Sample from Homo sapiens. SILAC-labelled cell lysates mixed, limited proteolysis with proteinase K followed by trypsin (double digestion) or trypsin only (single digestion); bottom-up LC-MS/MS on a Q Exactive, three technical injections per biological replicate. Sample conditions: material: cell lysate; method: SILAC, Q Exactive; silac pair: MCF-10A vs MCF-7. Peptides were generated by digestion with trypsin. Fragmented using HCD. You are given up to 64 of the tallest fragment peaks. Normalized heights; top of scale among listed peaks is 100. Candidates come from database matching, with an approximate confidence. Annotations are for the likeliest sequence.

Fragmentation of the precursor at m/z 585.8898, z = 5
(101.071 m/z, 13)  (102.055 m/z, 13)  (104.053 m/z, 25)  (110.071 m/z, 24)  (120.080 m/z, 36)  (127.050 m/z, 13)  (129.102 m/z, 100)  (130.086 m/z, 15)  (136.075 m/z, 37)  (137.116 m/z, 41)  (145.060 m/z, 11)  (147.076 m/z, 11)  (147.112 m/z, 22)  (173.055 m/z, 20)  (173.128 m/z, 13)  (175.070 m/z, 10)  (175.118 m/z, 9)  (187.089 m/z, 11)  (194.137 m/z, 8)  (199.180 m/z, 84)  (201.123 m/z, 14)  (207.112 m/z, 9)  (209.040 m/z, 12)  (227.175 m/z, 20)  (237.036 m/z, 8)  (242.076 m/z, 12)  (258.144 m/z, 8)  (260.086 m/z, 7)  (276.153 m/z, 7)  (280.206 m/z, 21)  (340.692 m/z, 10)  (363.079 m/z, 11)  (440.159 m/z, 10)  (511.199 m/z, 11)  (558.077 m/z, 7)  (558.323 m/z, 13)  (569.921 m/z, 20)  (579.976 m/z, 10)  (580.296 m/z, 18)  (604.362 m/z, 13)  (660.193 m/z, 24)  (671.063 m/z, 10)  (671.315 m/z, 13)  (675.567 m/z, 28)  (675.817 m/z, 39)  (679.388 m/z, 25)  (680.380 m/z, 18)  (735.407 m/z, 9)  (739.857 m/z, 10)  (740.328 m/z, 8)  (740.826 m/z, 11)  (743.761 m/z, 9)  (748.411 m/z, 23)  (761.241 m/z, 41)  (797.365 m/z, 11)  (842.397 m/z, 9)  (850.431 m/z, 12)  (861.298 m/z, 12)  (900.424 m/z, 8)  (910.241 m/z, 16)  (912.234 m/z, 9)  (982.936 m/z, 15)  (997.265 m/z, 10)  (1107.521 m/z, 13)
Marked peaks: [(101.071, "Q immonium"), (102.055, "E immonium"), (104.053, "M immonium"), (110.071, "H immonium"), (120.080, "F immonium"), (129.102, "y1-H2O"), (130.086, "y1-NH3"), (136.075, "Y immonium"), (147.112, "y1"), (199.180, "a2"), (227.175, "b2"), (258.144, "y2-H2O"), (276.153, "y2"), (604.362, "y5"), (735.407, "y6"), (842.397, "y21+++"), (850.431, "y7"), (900.424, "y23+++"), (1107.521, "y10")]
Best hit: IISSFKNKEDQYDHLDAADMTKVEK (0.90)
Theoretical neutral mass: 2924.4226 Da; Mass error: -3.4 ppm; Matched intensity: 41%; Bond coverage: 8 of 24; Source protein: Heat shock 70 kDa protein 4 (HSPA4, P34932); Precursor neutral mass: 2924.413 Da; Order not shown by the fragments: F5-L15, D16-A18, T21-V23